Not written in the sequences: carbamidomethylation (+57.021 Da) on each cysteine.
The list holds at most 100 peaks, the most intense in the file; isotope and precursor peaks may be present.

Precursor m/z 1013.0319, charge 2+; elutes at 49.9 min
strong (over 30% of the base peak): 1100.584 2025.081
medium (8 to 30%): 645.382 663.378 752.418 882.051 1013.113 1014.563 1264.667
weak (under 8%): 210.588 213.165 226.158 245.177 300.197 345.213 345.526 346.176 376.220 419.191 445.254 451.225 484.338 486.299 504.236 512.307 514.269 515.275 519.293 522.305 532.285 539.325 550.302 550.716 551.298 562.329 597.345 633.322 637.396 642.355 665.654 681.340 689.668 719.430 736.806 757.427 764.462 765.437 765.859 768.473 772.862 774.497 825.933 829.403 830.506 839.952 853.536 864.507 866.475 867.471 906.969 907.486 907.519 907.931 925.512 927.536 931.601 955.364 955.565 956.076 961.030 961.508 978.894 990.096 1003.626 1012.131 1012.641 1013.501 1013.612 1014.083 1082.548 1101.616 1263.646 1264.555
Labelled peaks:
p	2025.081
y9	1100.584
b6	663.378
y6	752.418
b8	925.512
b2	213.165
b5-H2O	532.285
b4-H2O	445.254
y10	1263.646
b5	550.302
y7	866.475
y15^2	906.969
Suggested sequence: VLYSSIVYPHNYGFIPR
Assignment confidence: high, 90%
PTMs: none; Molecular formula: C98H141N23O24; Calculated monoisotopic mass: 2024.0520 Da; Protein: Soluble inorganic pyrophosphatase 2 (PPA2, P21216); Residues: 83-99; Measured neutral mass: 2024.049 Da

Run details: Taxonomy: Arabidopsis thaliana. Conditions of this sample: material: seedlings; time: 10 days; extract: anti-GFP immunoprecipitation. Digestion was done with trypsin. Instrument: timsTOF Pro; fragmentation: CID.